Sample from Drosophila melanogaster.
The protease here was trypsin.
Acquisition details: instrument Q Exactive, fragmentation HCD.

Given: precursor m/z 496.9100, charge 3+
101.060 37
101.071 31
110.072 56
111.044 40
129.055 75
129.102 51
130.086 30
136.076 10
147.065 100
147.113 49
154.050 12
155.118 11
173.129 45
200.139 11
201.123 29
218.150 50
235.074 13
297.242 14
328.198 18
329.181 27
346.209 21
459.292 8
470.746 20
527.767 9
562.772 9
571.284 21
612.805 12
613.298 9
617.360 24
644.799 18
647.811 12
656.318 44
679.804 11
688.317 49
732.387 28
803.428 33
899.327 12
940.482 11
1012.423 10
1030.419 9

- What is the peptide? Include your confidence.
  LSM[+15.9949]SNHADGTIQAK (prob. 0.99)

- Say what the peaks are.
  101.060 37 ?
101.071 31 imm Q
110.072 56 imm H
111.044 40 ?
129.055 75 ?
129.102 51 y1-H2O
130.086 30 y1-NH3
136.076 10 ?
147.065 100 ?
147.113 49 y1
154.050 12 ?
155.118 11 ?
173.129 45 a2
200.139 11 y2-H2O
201.123 29 b2
218.150 50 y2
235.074 13 int. SM[+15.9949]
297.242 14 ?
328.198 18 y3-H2O
329.181 27 y3-NH3
346.209 21 y3
459.292 8 y4
470.746 20 y9++
527.767 9 y10++
562.772 9 y11-NH3++
571.284 21 y11++
612.805 12 y12-CH4SO++
613.298 9 ?
617.360 24 y6
644.799 18 y12++
647.811 12 ?
656.318 44 y13-CH4SO++
679.804 11 y13-NH3++
688.317 49 y13++
732.387 28 y7
803.428 33 y8
899.327 12 ?
940.482 11 y9
1012.423 10 b10-H2O
1030.419 9 b10